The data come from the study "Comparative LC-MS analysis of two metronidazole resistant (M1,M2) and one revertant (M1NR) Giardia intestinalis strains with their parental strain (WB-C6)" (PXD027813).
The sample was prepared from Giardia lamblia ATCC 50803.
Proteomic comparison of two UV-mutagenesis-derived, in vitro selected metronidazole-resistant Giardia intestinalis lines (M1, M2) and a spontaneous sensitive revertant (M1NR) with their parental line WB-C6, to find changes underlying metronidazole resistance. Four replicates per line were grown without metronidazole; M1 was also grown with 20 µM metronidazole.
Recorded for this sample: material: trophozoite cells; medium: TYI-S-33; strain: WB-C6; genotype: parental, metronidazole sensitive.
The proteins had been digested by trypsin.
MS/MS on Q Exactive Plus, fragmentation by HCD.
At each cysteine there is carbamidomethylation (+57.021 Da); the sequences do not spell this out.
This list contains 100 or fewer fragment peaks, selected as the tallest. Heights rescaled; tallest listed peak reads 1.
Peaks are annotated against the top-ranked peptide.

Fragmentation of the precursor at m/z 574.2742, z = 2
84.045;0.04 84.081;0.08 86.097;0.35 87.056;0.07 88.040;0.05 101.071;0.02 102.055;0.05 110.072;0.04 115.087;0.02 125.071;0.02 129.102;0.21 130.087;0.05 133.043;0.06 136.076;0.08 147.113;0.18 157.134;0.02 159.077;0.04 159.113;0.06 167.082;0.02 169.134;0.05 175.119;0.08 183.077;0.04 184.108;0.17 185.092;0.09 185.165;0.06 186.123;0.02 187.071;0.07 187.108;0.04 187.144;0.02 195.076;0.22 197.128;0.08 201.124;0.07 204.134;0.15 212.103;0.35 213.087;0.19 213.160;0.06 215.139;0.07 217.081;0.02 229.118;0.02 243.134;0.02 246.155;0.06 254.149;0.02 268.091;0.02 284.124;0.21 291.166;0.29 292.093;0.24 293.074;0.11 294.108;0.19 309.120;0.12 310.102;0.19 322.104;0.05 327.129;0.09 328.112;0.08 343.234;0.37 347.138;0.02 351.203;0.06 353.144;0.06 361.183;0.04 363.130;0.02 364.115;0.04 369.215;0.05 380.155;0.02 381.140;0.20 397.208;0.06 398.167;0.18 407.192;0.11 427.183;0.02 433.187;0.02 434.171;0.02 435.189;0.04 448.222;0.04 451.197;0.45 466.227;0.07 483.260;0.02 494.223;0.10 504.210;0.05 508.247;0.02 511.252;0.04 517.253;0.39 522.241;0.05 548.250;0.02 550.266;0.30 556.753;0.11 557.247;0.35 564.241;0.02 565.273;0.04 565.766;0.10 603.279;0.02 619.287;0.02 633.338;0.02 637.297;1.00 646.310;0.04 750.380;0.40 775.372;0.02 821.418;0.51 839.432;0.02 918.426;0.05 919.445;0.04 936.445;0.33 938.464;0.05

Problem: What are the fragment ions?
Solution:
147.11  y(1)
204.13  y(2)
291.17  y(3)
451.20  y(4)
550.27  y(5)
637.30  y(6)
750.38  y(7)
821.42  y(8)
936.45  y(9)
517.25  y(10)++
212.10  b(2)
327.13  b(3)
398.17  b(4)
511.25  b(5)
129.10  y(1)-H2O
130.09  y(1)-NH3
186.12  y(2)-H2O
187.11  y(2)-NH3
433.19  y(4)-H2O
434.17  y(4)-NH3
619.29  y(6)-H2O
918.43  y(9)-H2O
508.25  y(10)-H2O++
195.08  b(2)-NH3
309.12  b(3)-H2O
310.10  b(3)-NH3
380.16  b(4)-H2O
381.14  b(4)-NH3
494.22  b(5)-NH3
87.06  a(1)
184.11  a(2)
483.26  a(5)
565.27  prec-H2O++
565.77  prec-NH3++
159.08  internal-DA-CO
185.09  internal-PD-CO
187.07  internal-DA
201.12  internal-LS
213.09  internal-PD
284.12  internal-PDA
347.14  internal-SVC
397.21  internal-PDAL
84.08  imm(K-NH3)
86.10  imm(L/I)
88.04  imm(D)
133.04  imm(C(cam))

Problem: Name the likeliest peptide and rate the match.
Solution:
1) NPDALSVCSGK: 99%

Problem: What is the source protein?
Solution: Neurogenic locus notch homolog protein (GL50803_0016322, A8BIQ0, Giardia intestinalis), residues 410 to 420.

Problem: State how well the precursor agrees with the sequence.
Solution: Theoretical m/z = 574.2742, thus error = -0.1 ppm.